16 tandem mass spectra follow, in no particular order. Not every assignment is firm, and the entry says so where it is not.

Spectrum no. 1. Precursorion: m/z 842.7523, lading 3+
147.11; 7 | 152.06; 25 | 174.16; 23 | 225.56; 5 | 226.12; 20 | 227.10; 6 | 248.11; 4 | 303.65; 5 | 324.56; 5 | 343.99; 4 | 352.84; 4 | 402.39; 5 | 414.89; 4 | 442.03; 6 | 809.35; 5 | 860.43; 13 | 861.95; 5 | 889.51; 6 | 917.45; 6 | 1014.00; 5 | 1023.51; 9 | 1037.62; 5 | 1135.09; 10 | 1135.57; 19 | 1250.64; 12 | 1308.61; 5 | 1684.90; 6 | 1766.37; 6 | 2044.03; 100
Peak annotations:
  889.51 y7
  860.43 y15++
  917.45 y16++
  2044.03 y18
  1135.09 y20++
  1014.00 y18-NH3++
Top candidate: EQPQPINPAFESSPN[Deamidated]SFNLRPR [low]; alternatively EQPQPINPAFESSPNSFN[Deamidated]LRPR [very low]

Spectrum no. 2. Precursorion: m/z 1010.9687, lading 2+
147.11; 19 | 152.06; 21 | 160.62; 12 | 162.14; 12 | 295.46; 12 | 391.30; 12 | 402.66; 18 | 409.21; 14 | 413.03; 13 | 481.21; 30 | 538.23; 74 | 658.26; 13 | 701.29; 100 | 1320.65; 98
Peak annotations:
  147.11 y1
  409.21 y3
  1320.65 y11
  481.21 b4
  538.23 b5
  701.29 b6
Top candidate: [Formyl]-DLSHGYPSAIEWVEFDK [very low]

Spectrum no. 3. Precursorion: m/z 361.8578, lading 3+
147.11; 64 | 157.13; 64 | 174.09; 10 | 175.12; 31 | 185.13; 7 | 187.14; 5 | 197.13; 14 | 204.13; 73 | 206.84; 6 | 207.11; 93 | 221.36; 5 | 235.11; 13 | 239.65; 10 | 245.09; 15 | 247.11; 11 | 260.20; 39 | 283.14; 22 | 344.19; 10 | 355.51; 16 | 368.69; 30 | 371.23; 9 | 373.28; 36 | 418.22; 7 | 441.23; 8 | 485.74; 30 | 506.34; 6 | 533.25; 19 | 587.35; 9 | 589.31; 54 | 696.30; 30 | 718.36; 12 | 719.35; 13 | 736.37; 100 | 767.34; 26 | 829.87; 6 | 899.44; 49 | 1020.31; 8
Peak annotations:
  147.11 y1
  204.13 y2
  589.31 y5
  736.37 y6
  368.69 y6++
  899.44 y7
  485.74 y8++
  185.13 b2
  719.35 y6-NH3
  157.13 a2
  207.11 AY-CO internal
  235.11 AY internal
  533.25 FNRN[Deamidated] internal
Top candidate: IAYFNRN[Deamidated]GK [high]

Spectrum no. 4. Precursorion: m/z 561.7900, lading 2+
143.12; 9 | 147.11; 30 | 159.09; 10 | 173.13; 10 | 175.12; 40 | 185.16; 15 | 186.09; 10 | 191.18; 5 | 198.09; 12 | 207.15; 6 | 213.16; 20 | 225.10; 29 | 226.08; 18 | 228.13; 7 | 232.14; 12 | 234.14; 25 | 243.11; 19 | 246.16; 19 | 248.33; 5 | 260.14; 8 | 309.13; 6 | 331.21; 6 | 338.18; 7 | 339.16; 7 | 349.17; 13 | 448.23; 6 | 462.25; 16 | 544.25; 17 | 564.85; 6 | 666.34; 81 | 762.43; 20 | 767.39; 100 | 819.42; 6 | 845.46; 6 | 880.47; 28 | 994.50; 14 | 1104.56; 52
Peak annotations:
  175.12 y1
  232.14 y2
  331.21 y3
  462.25 y4
  666.34 y6
  767.39 y7
  880.47 y8
  994.50 y9
  243.11 b2
  225.10 b2-H2O
  226.08 b2-NH3
  338.18 b3-H2O
  339.16 b3-NH3
  228.13 NI internal
Top candidate: QNITGFMVGR [high]

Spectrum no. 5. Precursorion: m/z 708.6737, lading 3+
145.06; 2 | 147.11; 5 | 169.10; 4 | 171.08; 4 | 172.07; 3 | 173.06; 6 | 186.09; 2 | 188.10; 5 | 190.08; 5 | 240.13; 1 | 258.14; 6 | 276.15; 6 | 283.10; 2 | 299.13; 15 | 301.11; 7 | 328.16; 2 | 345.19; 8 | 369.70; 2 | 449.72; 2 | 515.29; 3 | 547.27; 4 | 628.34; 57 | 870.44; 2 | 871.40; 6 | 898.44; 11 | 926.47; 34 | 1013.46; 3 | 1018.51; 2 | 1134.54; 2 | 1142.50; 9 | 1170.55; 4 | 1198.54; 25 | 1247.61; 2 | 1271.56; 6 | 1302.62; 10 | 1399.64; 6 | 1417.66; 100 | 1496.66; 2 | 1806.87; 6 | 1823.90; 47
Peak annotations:
  345.19 y3
  515.29 y5
  628.34 y6
  926.47 y9
  1823.90 y18
  173.06 b2
  301.11 b3
  1013.46 b10
  1198.54 b12
  1496.66 b15
  328.16 y3-NH3
  1806.87 y18-NH3
  283.10 b3-H2O
  145.06 a2
  1170.55 a12
  171.08 P[Oxidation]G internal
  186.09 GQ internal
  299.13 GQP[Oxidation] internal
Top candidate: DGQP[Oxidation]GLRGESGQP[Oxidation]GQP[Oxidation]GLP[Oxidation]GR [very low]

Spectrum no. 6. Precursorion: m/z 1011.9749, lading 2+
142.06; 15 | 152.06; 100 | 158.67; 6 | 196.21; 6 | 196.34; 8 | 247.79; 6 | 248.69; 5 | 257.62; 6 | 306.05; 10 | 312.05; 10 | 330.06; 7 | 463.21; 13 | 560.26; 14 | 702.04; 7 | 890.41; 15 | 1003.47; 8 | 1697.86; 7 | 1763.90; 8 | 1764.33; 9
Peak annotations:
  463.21 y5
  560.26 y6
  890.41 y9
  1003.47 y10
Top candidate: TVFESNENVIVC[Carbamidomethyl]APN[Deamidated]GSGK [low]

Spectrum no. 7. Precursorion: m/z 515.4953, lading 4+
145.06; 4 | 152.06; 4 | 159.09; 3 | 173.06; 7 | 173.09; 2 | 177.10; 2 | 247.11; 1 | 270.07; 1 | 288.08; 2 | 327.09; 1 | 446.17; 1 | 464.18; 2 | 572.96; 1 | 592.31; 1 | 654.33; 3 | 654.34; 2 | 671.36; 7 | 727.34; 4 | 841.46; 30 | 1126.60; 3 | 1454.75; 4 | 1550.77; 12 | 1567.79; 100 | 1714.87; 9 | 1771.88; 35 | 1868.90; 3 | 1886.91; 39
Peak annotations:
  671.36 y6
  841.46 y8
  1126.60 y11
  1454.75 y14
  1567.79 y15
  1714.87 y16
  1771.88 y17
  1886.91 y18
  173.06 b2
  288.08 b3
  654.33 y6-NH3
  1550.77 y15-NH3
  1868.90 y18-H2O
  270.07 b3-H2O
  327.09 b4-H2O
  145.06 a2
Top candidate: GDDGFP[Oxidation]GRDGLDGLP[Oxidation]GRP[Oxidation]GR [low]

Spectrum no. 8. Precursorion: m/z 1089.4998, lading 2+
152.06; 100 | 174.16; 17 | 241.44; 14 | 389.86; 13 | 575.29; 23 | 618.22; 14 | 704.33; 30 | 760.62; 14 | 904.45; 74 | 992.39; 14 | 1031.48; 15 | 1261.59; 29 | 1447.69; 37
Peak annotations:
  575.29 y5
  704.33 y6
  904.45 y8
Top candidate: SDIN[Deamidated]GGWSVEEVTVEGNQTR [fairly high]

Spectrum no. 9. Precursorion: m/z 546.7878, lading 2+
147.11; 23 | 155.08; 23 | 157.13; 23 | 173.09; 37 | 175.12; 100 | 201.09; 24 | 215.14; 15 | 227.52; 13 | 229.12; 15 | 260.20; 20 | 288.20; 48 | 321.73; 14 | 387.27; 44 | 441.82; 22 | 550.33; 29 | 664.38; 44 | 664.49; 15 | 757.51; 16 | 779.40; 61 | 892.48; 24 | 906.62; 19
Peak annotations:
  175.12 y1
  288.20 y2
  387.27 y3
  550.33 y4
  664.38 y5
  779.40 y6
  892.48 y7
  201.09 b2
  173.09 a2
Top candidate: EALDNYVIR [high]

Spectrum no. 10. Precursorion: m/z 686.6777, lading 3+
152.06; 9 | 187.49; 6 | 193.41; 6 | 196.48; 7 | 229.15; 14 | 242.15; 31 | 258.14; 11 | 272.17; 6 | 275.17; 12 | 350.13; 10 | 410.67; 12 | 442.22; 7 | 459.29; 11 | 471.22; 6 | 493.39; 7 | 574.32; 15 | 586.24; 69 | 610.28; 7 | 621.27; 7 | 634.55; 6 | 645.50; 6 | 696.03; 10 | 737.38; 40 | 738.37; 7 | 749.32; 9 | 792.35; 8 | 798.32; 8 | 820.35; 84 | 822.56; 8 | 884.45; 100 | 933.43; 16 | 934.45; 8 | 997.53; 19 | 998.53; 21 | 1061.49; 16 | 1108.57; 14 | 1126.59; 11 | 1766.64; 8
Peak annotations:
  275.17 y2
  459.29 y4
  574.32 y5
  737.38 y6
  884.45 y7
  997.53 y8
  471.22 b6
  586.24 b7
  749.32 b8
  820.35 b9
  933.43 b10
  1061.49 b11
  258.14 y2-NH3
  1108.57 y9-NH3
  792.35 a9
  242.15 IQ internal
  350.13 DYA internal
  998.53 y8 isotope
Top candidate: PGGGTTDYAIQIFYDALQK [high]

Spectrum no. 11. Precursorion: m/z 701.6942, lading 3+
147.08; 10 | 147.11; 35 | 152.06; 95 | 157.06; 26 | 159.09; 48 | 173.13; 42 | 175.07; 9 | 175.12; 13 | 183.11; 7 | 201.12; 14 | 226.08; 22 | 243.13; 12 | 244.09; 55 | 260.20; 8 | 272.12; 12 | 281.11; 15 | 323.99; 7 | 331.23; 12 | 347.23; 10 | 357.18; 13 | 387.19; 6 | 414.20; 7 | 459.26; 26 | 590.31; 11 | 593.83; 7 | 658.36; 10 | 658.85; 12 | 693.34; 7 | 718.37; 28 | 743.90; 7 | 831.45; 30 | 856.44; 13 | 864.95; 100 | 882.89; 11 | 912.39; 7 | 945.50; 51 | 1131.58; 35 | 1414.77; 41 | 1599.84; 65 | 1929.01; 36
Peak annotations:
  147.11 y1
  260.20 y2
  331.23 y3
  593.83 y11++
  1414.77 y13
  1599.84 y15
  864.95 y16++
  1929.01 y18
  175.07 b2
  856.44 y16-NH3++
  157.06 b2-H2O
  244.09 b3-H2O
  357.18 b4-H2O
  147.08 a2
  173.13 SI-CO internal
  183.11 SI-H2O internal
  201.12 SI internal
  243.13 IE internal
  387.19 AVES internal
  414.20 ENAV internal
Top candidate: SSSIENAVESIGRN[Deamidated]NNVALK [very low]; alternatively SSSIENAVESIGRNN[Deamidated]NVALK [very low]; alternatively SSSIENAVESIGRNNN[Deamidated]VALK [very low]

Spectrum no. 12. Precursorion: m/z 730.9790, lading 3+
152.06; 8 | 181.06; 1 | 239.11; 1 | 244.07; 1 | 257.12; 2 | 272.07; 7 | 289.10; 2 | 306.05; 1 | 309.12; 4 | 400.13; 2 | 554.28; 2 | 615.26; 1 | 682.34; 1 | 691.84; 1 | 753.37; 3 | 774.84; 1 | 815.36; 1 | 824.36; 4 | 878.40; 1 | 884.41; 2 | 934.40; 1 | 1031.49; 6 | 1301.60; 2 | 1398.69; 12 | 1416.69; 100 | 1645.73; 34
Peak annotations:
  554.28 y4
  682.34 y5
  753.37 y6
  884.41 y7
  1031.49 y8
  1301.60 y12
  774.84 y14++
  1645.73 y15
  878.40 y16-H2O++
  272.07 b2-H2O
  400.13 b3-H2O
Top candidate: EC[Carbamidomethyl]QQPSC[Carbamidomethyl]GGGVFMAQH[Carbamidomethyl]ANR [very low]

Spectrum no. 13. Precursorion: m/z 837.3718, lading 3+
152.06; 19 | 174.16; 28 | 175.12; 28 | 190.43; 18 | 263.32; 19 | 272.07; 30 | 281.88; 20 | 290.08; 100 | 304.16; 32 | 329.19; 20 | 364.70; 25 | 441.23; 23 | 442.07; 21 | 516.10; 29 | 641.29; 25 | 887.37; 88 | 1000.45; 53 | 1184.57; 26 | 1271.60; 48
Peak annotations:
  175.12 y1
  304.16 y2
  641.29 y5
  887.37 y7
  1000.45 y8
  1184.57 y10
  1271.60 y11
  290.08 b2
  272.07 b2-H2O
Top candidate: EC[Carbamidomethyl]LGDGSLDQYSAIIMDEAHER as its M+1 isotope [fairly high]

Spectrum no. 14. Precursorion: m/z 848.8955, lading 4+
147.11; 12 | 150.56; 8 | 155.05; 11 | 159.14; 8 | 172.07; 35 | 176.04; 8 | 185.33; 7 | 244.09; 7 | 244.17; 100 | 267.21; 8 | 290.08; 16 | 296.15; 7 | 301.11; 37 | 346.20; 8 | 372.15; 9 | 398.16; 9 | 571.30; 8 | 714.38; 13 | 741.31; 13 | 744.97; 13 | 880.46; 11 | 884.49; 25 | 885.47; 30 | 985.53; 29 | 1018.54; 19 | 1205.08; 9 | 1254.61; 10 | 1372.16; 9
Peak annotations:
  147.11 y1
  244.17 y2
  714.38 y6
  884.49 y8
  985.53 y9
  880.46 y15++
  1018.54 y17++
  1205.08 y20++
  1254.61 y21++
  172.07 b2
  301.11 b3
  155.05 b2-NH3
  244.09 NE internal
  290.08 C[Carbamidomethyl]E internal
  372.15 NEQ internal
Top candidate: GNEFFC[Carbamidomethyl]EVDEEYIQDRFN[Deamidated]LTGLNEQVPK as its M+1 isotope [low]; alternatively GNEFFC[Carbamidomethyl]EVDEEYIQDRFNLTGLNEQVPK as its M+2 isotope [very low]; alternatively GNEFFC[Carbamidomethyl]EVDEEYIQ[Deamidated]DRFNLTGLNEQVPK as its M+1 isotope [very low]

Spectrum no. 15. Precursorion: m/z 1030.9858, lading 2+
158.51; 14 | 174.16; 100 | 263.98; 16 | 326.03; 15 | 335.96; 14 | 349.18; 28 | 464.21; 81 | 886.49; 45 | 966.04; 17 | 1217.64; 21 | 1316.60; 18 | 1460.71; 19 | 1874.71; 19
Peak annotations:
  349.18 y3
  464.21 y4
  886.49 y8
  1217.64 y11
  1460.71 y13
Top candidate: EGLDGEDQTTEPLLVN[Deamidated]SSR [fairly high]

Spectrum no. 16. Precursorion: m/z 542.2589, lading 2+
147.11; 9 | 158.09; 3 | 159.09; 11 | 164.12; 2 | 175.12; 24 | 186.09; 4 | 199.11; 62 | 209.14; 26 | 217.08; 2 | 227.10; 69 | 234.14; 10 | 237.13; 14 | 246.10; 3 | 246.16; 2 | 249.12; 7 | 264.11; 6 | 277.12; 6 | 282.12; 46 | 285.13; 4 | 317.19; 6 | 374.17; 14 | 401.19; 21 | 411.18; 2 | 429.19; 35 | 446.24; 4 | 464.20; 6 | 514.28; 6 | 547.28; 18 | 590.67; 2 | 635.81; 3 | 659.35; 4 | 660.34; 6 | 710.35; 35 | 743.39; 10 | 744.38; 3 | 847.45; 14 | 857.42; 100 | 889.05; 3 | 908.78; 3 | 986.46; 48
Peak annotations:
  175.12 y1
  246.16 y2
  317.19 y3
  446.24 y4
  547.28 y5
  710.35 y6
  857.42 y7
  986.46 y8
  227.10 b2
  374.17 b3
  158.09 y1-NH3
  199.11 a2
  249.12 EF-CO internal
  277.12 EF internal
Top candidate: PEFYTEAAR [high]

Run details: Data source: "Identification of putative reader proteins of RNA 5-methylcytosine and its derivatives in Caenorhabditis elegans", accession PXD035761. Sample organism: Caenorhabditis elegans. Digested with trypsin. Measurements were performed with Q Exactive as the instrument. These are deconvoluted peaks, so an ion of higher charge, the precursor included, can appear at its 1+ m/z.